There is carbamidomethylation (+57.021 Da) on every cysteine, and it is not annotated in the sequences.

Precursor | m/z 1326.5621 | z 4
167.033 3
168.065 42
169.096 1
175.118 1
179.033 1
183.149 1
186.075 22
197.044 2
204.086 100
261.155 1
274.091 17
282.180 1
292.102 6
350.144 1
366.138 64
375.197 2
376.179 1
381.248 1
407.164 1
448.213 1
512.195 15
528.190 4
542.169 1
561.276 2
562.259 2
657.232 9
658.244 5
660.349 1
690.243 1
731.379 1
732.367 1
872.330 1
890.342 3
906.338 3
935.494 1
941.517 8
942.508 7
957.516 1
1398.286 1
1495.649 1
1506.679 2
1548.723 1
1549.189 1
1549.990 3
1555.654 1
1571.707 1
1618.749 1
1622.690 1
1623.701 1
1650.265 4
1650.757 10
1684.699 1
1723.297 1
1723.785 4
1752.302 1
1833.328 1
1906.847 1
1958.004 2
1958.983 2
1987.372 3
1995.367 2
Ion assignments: nothing assigned
ID: none found

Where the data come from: The proteins had been digested by trypsin. Which fragmentation method? HCD.